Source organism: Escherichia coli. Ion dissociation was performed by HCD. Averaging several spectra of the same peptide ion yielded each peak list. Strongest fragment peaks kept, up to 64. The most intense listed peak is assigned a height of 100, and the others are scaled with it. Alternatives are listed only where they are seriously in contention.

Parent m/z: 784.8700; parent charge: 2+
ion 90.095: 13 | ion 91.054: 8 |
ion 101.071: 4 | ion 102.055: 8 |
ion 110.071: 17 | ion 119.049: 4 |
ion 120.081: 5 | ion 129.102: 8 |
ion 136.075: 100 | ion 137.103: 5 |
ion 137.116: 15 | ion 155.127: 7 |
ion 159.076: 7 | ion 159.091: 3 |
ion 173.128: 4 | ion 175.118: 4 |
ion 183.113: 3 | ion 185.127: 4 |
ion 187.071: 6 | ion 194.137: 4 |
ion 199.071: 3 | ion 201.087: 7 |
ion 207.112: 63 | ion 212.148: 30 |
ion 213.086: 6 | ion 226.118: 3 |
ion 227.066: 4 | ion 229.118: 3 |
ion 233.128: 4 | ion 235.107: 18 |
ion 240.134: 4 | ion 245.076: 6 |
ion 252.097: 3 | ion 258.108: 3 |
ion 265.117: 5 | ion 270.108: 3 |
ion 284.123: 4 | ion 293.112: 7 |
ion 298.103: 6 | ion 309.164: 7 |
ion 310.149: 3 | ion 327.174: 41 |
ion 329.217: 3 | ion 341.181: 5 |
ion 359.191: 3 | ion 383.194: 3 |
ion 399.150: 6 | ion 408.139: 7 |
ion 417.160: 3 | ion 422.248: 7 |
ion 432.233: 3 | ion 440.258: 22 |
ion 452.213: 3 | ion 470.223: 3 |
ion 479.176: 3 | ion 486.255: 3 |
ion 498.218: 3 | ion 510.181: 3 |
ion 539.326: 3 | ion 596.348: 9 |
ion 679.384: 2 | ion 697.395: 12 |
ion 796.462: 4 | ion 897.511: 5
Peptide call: AYEDAETVTGVIN(deam)GK(deam) - low
Peaks accounted for:
- 235.11: b2 +AY
- 479.18: b4 +ED
- 207.11: a2
- 359.19: internal-TVTG
- 408.14: internal-YED
- 417.16: internal-DAET
- 102.06: imm(E)
- 136.08: imm(Y)